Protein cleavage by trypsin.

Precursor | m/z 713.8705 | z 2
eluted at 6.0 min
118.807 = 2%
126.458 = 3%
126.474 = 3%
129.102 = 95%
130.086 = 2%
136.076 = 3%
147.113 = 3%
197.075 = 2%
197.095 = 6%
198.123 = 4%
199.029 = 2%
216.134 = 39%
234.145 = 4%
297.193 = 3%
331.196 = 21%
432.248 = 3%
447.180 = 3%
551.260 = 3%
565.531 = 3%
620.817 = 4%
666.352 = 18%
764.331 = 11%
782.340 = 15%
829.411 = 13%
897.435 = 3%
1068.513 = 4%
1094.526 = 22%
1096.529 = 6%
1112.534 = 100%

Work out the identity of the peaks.
y1 +K 147.113; y2 +S 234.145; y3 +P 331.196; y4 +T 432.248; y6 +PH 666.352; y7 +Y 829.411; y10 +PAD 1112.534; y11²⁺ +K 620.817; b10 1096.529; y1-H2O 129.102; y1-NH3 130.086; y2-H2O 216.134; y10-H2O 1094.526; b3-H2O 297.193; immonium Y 136.076

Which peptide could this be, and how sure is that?
VSKPADYPHTPSK (prob. 99%)

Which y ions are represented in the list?
y1, y2, y3, y4, y6, y7, y10 and y11.

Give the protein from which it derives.
Dienelactone hydrolase domain-containing protein (SMACR_06577, A0A8S8ZXI1), residues 79 to 91.